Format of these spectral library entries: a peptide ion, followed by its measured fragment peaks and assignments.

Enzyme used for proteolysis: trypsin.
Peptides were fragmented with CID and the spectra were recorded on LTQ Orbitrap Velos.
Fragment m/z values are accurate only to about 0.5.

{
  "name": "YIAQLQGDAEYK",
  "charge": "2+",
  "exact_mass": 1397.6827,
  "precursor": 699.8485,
  "peak_mz": [249.1, 277.1, 310.1, 313.3, 348.2, 421.3, 439.2, 474.3, 476.2, 501.3, 510.2, 517.4, 526.4, 544.3, 551.1, 553.2, 554.1, 561.8, 571.3, 572.4, 589.3, 590.3, 601.3, 607.4, 618.5, 625.3, 655.3, 664.4, 667.8, 672.4, 677.5, 681.4, 682.4, 683.4, 684.5, 690.2, 691.0, 717.5, 718.4, 774.4, 787.5, 792.6, 793.4, 794.4, 810.4, 811.4, 889.5, 923.5, 924.5, 940.8, 942.6, 960.5, 961.6, 1034.7, 1051.5, 1052.5, 1089.4, 1090.6, 1100.5, 1105.4, 1122.6, 1123.6, 1252.7, 1253.6],
  "ab": [247, 190, 101, 34, 67, 44, 60, 128, 159, 35, 130, 70, 73, 88, 52, 73, 42, 497, 35, 114, 269, 51, 38, 47, 79, 97, 35, 58, 41, 205, 34, 111, 883, 234, 36, 114, 164, 154, 35, 40, 39, 78, 155, 55, 667, 195, 114, 686, 240, 42, 42, 54, 39, 72, 281, 125, 166, 84, 37, 81, 999, 435, 85, 49],
  "ion": ["a2", "b2", "y2", "", "b3", "y3-H2O", "y3", "", "b4", "", "y4", "", "y9++", "", "", "", "", "y10++", "b5-H2O", "b5-NH3", "b5", "b5 isotope", "", "y5-H2O", "y11++", "y5", "", "y6-H2O", "", "", "", "", "y6", "y6 isotope", "", "", "precursor-H2O++", "b6", "b6 isotope", "b7", "", "", "y7-NH3", "y7-NH3 isotope", "y7", "y7 isotope", "b8", "y8", "y8 isotope", "", "b9-H2O", "b9", "b9 isotope", "", "y9", "y9 isotope", "b10", "b10 isotope", "", "y10-NH3", "y10", "y10 isotope", "b11", "b11 isotope"]
}
Confidence: confident

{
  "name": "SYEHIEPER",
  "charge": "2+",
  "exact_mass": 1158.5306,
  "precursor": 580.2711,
  "peak_mz": [223.1, 251.1, 327.1, 390.8, 396.2, 401.2, 402.3, 414.2, 446.4, 455.4, 464.5, 466.5, 467.3, 477.5, 485.3, 486.2, 489.2, 491.3, 494.1, 494.8, 503.1, 512.2, 517.1, 518.3, 519.5, 520.5, 527.7, 530.2, 531.4, 536.6, 549.2, 554.0, 558.4, 561.2, 562.4, 563.4, 564.3, 565.6, 568.1, 571.4, 602.2, 630.3, 631.4, 643.3, 644.3, 657.3, 658.4, 691.9, 728.4, 747.5, 756.5, 757.4, 759.3, 760.3, 780.4, 781.5, 785.4, 813.3, 815.5, 816.4, 886.5, 909.4, 910.5, 987.6],
  "ab": [52, 41, 44, 261, 31, 176, 29, 29, 72, 77, 25, 23, 56, 31, 177, 29, 29, 33, 118, 30, 103, 37, 113, 39, 27, 24, 23, 258, 50, 70, 26, 70, 33, 39, 257, 60, 26, 29, 34, 999, 44, 125, 56, 245, 68, 256, 48, 35, 86, 23, 97, 36, 135, 40, 134, 38, 24, 37, 121, 66, 44, 70, 28, 39],
  "ion": ["a2", "b2", "", "y6++", "", "y3", "y3 isotope", "", "", "", "", "", "", "", "", "", "a4", "", "", "", "", "y4-H2O", "b4", "b4 isotope", "", "", "", "y4", "y4 isotope", "", "", "", "", "", "", "", "", "", "", "precursor-H2O++", "", "b5", "b5 isotope", "y5", "y5 isotope", "", "", "", "", "", "", "", "b6", "b6 isotope", "y6", "y6 isotope", "", "", "", "", "", "y7", "y7 isotope", ""]
}
Confidence: confident

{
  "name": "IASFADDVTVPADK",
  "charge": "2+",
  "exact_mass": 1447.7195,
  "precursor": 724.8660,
  "peak_mz": [244.2, 262.2, 284.1, 412.2, 430.2, 431.2, 456.3, 529.3, 557.2, 586.0, 615.9, 617.1, 620.5, 623.7, 629.7, 630.4, 631.5, 633.0, 659.1, 678.4, 679.5, 690.6, 702.2, 704.0, 706.6, 707.5, 708.4, 712.9, 715.2, 716.0, 716.8, 771.5, 801.5, 819.3, 820.4, 824.1, 844.5, 862.3, 884.6, 885.4, 888.2, 902.4, 903.6, 920.5, 959.5, 960.5, 975.5, 976.6, 983.5, 984.6, 985.6, 1001.4, 1002.5, 1003.5, 1019.5, 1020.5, 1021.5, 1030.5, 1031.5, 1177.6, 1187.6, 1188.6, 1264.6, 1265.6],
  "ab": [35, 34, 34, 44, 999, 176, 38, 87, 77, 38, 69, 38, 36, 33, 37, 115, 56, 106, 40, 42, 33, 49, 33, 55, 92, 195, 208, 65, 63, 348, 59, 41, 56, 73, 38, 78, 44, 32, 48, 37, 42, 81, 39, 44, 144, 71, 37, 34, 75, 54, 35, 453, 249, 51, 318, 144, 38, 107, 59, 45, 39, 38, 65, 46],
  "ion": ["", "y2", "", "y4-H2O", "y4", "y4 isotope", "", "y5", "", "", "", "", "", "", "", "y6", "y6 isotope", "y12++", "", "", "", "", "b7-H2O", "", "", "", "", "", "", "precursor-H2O++", "", "", "", "b8", "b8 isotope", "", "y8", "", "", "", "", "b9-H2O", "b9-H2O isotope", "b9", "y9", "y9 isotope", "", "", "", "", "", "b10-H2O", "b10-H2O isotope", "", "b10", "b10 isotope", "", "y10", "y10 isotope", "y11", "b12", "", "y12", "y12 isotope"]
}
Confidence: confident